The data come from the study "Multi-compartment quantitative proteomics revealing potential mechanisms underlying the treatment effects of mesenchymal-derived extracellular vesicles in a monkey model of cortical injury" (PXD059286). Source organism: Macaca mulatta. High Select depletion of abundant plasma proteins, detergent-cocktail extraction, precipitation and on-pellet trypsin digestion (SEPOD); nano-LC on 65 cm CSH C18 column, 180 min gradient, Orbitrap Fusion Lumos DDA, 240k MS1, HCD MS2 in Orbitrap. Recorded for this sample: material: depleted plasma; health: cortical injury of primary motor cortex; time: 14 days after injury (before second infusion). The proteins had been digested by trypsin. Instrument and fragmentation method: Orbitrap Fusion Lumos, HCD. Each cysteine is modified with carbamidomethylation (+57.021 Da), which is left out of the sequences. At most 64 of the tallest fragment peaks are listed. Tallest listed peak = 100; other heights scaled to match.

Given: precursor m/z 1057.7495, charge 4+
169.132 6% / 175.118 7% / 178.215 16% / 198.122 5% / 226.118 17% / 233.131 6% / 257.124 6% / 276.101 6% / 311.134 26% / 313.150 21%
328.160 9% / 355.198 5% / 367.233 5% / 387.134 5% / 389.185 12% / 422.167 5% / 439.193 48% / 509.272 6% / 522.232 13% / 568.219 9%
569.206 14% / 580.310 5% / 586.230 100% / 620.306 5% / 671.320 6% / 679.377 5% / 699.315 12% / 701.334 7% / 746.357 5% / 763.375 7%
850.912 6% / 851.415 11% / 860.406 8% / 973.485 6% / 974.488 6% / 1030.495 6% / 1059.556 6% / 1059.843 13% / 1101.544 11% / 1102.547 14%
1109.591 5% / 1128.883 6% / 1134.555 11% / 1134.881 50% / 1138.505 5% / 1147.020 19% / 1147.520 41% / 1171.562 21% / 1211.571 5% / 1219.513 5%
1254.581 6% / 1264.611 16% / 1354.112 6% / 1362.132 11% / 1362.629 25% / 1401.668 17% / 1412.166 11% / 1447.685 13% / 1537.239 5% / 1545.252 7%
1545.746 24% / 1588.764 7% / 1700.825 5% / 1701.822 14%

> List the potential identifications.
[Gln->pyro-Glu]-QAQQM[Oxidation]IQPQSPVAVSQSKPGCYDNGKHYQINQQWER
Confidence in the match: 0.99

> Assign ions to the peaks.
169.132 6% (?) / 175.118 7% (y1) / 178.215 16% (?) / 198.122 5% (internal QP-CO) / 226.118 17% (internal QP) / 233.131 6% (?) / 257.124 6% (internal QQ) / 276.101 6% (internal QM[Oxidation]) / 311.134 26% (b3) / 313.150 21% (internal PQS)
328.160 9% (internal AQQ) / 355.198 5% (internal SPVA) / 367.233 5% (internal PVAV) / 387.134 5% (?) / 389.185 12% (internal QM[Oxidation]I) / 422.167 5% (b4-NH3) / 439.193 48% (b4) / 509.272 6% (internal PQSPV) / 522.232 13% (b5-CH4SO) / 568.219 9% (b5-H2O)
569.206 14% (b5-NH3) / 580.310 5% (internal PQSPVA) / 586.230 100% (b5) / 620.306 5% (?) / 671.320 6% (a6) / 679.377 5% (?) / 699.315 12% (b6) / 701.334 7% (y10 2+) / 746.357 5% (y5) / 763.375 7% (b7-CH4SO)
850.912 6% (y13 2+) / 851.415 11% (y13 2+ iso1) / 860.406 8% (y6) / 973.485 6% (y7) / 974.488 6% (y7 iso1) / 1030.495 6% (y26 3+) / 1059.556 6% (?) / 1059.843 13% (?) / 1101.544 11% (y8) / 1102.547 14% (y8 iso1)
1109.591 5% (?) / 1128.883 6% (?) / 1134.555 11% (y29 3+) / 1134.881 50% (?) / 1138.505 5% (y18-NH3 2+) / 1147.020 19% (y18 2+) / 1147.520 41% (y18 2+ iso1) / 1171.562 21% (?) / 1211.571 5% (?) / 1219.513 5% (?)
1254.581 6% (y20 2+) / 1264.611 16% (y9) / 1354.112 6% (?) / 1362.132 11% (y22 2+) / 1362.629 25% (y22 2+ iso1) / 1401.668 17% (y10) / 1412.166 11% (?) / 1447.685 13% (?) / 1537.239 5% (?) / 1545.252 7% (y26 2+)
1545.746 24% (y26 2+ iso1) / 1588.764 7% (y27 2+) / 1700.825 5% (y13) / 1701.822 14% (?)

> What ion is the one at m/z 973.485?
m/z 973.485 is labelled y7, which refers to the last 7 residues (INQQWER), charge 1+.

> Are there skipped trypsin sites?
No cut occurred after K26, so the count is 1.

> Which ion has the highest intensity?
The identity of the m/z 586.230 peak is b5: the first 5 residues (QAQQM), charge 1+.